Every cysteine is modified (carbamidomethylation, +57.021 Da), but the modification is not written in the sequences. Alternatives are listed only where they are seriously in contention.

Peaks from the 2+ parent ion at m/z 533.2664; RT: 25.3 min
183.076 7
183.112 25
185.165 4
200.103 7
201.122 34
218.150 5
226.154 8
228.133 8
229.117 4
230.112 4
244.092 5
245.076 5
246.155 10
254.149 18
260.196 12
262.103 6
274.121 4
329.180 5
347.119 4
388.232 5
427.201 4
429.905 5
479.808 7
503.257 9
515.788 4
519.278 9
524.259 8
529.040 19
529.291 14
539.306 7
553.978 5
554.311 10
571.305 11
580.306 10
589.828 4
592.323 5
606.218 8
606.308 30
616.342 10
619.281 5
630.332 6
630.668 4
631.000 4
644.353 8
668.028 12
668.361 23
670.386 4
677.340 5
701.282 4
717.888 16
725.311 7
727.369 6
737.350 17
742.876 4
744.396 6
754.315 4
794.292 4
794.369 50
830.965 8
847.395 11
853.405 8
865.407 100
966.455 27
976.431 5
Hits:
#1 VTAGMSGSDIK - 99%
Modifications: none; Elemental formula: C43H76N12O17S; Calculated monoisotopic mass: 1064.5172 Da; Error: +1.0 ppm; Intensity explained: 51%; Bond coverage: 7 of 10; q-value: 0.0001; From protein: Membrane-spanning ATPase-like protein (CTHT_0034230, G0S654); Observed mass: 1064.518 Da
Peak assignments: 183.112 -> b2-H2O; 201.122 -> b2; 229.117 -> int DI; 230.112 -> int TAG; 254.149 -> b3-H2O; 260.196 -> y2; 329.180 -> b4; 347.119 -> int SGSD; 519.278 -> y5; 524.259 -> precursor-H2O 2+; 606.308 -> y6; 737.350 -> y7; 794.369 -> y8; 847.395 -> y9-H2O; 865.407 -> y9; 966.455 -> y10

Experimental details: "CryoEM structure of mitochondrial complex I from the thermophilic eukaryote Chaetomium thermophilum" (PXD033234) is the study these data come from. Origin (species): Thermochaetoides thermophila. Proteins were cut into peptides with trypsin. The spectra come from Orbitrap Fusion Lumos, and fragmentation was by HCD.